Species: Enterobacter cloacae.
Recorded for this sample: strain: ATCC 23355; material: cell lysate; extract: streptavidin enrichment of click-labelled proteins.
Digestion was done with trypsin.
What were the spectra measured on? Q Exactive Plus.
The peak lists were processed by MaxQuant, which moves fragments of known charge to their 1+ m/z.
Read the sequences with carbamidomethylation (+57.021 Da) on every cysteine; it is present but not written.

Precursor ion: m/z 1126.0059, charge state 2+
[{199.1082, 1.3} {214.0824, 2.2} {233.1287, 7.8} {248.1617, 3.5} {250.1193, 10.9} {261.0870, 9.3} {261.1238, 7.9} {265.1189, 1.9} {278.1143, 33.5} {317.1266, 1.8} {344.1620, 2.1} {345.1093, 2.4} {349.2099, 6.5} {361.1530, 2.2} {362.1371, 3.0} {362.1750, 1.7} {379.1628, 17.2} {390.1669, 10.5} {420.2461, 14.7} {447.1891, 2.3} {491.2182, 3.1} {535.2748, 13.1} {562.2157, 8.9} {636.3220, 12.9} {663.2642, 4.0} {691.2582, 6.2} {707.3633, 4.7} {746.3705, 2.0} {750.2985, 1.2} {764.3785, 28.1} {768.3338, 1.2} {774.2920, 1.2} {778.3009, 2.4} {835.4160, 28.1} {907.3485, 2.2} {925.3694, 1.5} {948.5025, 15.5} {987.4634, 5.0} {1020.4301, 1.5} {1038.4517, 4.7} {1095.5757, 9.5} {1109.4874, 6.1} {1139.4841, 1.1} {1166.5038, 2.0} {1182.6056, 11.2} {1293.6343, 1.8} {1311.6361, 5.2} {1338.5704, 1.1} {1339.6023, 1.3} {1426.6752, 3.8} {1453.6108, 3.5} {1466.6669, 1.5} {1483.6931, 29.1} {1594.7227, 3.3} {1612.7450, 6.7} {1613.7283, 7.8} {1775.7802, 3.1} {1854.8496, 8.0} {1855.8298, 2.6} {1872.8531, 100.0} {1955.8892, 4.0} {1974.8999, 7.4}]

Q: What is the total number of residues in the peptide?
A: It has 21 residues.

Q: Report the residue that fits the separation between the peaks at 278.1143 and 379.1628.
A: The gap equals 101.0485 and corresponds to threonine (T), which has a residue mass of 101.0477.

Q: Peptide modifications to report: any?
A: No.

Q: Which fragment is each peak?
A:
y2+: 248.16
y3+: 349.21
y4+: 420.25
y5+: 535.27
y6+: 636.32
y7+: 707.36
y8+: 764.38
y9+: 835.42
y10+: 948.50
y11+: 1095.58
y12+: 1182.61
y13+: 1311.64
y14+: 1426.68
y15+: 1483.69
y16+: 1612.75
y18+: 1872.85
y19++: 987.46
b2+: 278.11
b3+: 379.16
b6+: 768.33
y8-H2O+: 746.37
y13-H2O+: 1293.63
y15-NH3+: 1466.67
y16-H2O+: 1594.72
y18-H2O+: 1854.85
y18-NH3+: 1855.83
y19-H2O+: 1955.89
b2-NH3+: 261.09
b3-H2O+: 361.15
b3-NH3+: 362.14
a2+: 250.12
int(TP): 199.11
int(PY-CO): 233.13
int(PY): 261.12
int(YT): 265.12
int(YTP-H2O): 344.16
int(YTP): 362.18
int(PYE): 390.17
int(PYEG): 447.19
int(TPYE): 491.22
int(PYEGD): 562.22
int(PYEGDE): 691.26

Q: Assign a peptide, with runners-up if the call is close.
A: NYTPYEGDESFLAGATDATTK, 0.99

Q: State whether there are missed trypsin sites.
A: The peptide contains none.